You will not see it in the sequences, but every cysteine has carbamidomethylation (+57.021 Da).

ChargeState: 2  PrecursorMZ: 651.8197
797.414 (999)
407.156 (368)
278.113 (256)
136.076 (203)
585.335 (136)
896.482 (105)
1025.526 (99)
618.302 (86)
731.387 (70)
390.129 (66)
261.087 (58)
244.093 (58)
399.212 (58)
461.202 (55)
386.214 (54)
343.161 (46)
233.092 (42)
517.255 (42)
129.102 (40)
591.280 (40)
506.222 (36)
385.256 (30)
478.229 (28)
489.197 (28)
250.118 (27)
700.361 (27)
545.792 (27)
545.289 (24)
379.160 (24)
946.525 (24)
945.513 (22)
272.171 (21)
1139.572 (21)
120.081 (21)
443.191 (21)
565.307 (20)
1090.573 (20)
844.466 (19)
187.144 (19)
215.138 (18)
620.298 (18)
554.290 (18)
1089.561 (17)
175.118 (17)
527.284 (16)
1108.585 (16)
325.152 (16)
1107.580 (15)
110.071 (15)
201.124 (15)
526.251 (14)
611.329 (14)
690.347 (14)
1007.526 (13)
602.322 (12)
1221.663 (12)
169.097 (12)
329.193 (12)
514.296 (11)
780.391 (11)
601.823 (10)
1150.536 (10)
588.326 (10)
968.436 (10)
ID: YNEVPDAELPR, almost certain
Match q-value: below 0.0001
Precursor neutral mass: 1301.625 Da
Residues whose order the peaks leave open: none
Interpreted peaks:
| m/z | ion |
|---|---|
| 797.414 | y7 |
| 407.156 | b3 |
| 278.113 | b2 |
| 136.076 | imm(Y) |
| 585.335 | y5 |
| 896.482 | y8 |
| 1025.526 | y9 |
| 390.129 | b3-NH3 |
| 261.087 | b2-NH3 |
| 244.093 | internal NE |
| 399.212 | y7++ |
| 343.161 | internal NEV |
| 506.222 | b4 |
| 385.256 | y3 |
| 478.229 | a4 |
| 489.197 | b4-NH3 |
| 250.118 | a2 |
| 700.361 | y6 |
| 379.160 | a3 |
| 272.171 | y2 |
| 1139.572 | y10 |
| 175.118 | y1 |
| 325.152 | internal NEV-H2O |
| 526.251 | internal PDAEL |
| 514.296 | y4 |
| 780.391 | y7-NH3 |
Likely interfering peptide: LKDAHPGSTVTILTMGPGR [z=3] - y3 329.193, y4 386.214, y5 517.255, b5 565.307, y6 618.302, y7 731.387, y8 844.466, y9 945.513, b11 1107.580

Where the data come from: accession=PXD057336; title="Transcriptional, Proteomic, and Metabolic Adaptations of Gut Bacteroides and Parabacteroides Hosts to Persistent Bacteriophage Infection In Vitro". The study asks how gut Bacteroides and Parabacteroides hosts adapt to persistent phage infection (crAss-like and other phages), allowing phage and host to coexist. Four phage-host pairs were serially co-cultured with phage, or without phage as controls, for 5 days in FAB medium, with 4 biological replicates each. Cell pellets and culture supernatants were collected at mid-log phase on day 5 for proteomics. The protease used was trypsin. Instrument = Orbitrap Exploris 480; fragmentation = HCD.